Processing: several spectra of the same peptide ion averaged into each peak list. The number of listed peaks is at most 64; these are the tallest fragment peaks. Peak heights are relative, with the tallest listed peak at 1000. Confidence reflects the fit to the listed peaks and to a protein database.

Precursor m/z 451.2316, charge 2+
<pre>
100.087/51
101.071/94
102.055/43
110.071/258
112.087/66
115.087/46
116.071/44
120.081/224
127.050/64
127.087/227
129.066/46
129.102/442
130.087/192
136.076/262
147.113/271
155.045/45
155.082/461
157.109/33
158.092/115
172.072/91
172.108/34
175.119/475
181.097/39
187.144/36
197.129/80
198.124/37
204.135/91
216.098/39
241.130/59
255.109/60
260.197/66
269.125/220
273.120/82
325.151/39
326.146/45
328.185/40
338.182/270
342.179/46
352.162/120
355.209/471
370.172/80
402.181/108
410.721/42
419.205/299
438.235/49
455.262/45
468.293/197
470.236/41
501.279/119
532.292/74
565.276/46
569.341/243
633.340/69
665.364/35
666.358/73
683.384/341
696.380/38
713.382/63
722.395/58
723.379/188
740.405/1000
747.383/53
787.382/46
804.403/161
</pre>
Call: PGNTLPM[+15.9949]R
Reliability: very strong
Monoisotopic mass: 900.4487 Da
Matched intensity: 57%
Source protein: Large ribosomal subunit protein uL2 (rplB, P60422)
Position in protein: 126-133
Order taken from the database: P6-M7
Fragment annotation:
<pre>
100.087/51 n/a
101.071/94 n/a
102.055/43 n/a
110.071/258 n/a
112.087/66 imm(R-NH3)
115.087/46 n/a
116.071/44 n/a
120.081/224 n/a
127.050/64 n/a
127.087/227 a2
129.066/46 n/a
129.102/442 n/a
130.087/192 n/a
136.076/262 n/a
147.113/271 n/a
155.045/45 n/a
155.082/461 b2
157.109/33 y1-H2O
158.092/115 y1-NH3
172.072/91 n/a
172.108/34 n/a
175.119/475 y1
181.097/39 n/a
187.144/36 n/a
197.129/80 n/a
198.124/37 n/a
204.135/91 n/a
216.098/39 n/a
241.130/59 a3
255.109/60 internal GNT-H2O
260.197/66 n/a
269.125/220 b3
273.120/82 internal GNT
325.151/39 n/a
326.146/45 n/a
328.185/40 n/a
338.182/270 n/a
342.179/46 a4
352.162/120 b4-H2O
355.209/471 y3-CH4SO
370.172/80 b4
402.181/108 y3-NH3
410.721/42 n/a
419.205/299 y3
438.235/49 n/a
455.262/45 n/a
468.293/197 y4-CH4SO
470.236/41 n/a
501.279/119 n/a
532.292/74 y4
565.276/46 n/a
569.341/243 y5-CH4SO
633.340/69 y5
665.364/35 n/a
666.358/73 n/a
683.384/341 y6-CH4SO
696.380/38 n/a
713.382/63 n/a
722.395/58 n/a
723.379/188 n/a
740.405/1000 y7-CH4SO
747.383/53 y6
787.382/46 y7-NH3
804.403/161 y7
</pre>

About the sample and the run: Material from Escherichia coli was analysed. Tandem mass spectra were obtained by HCD.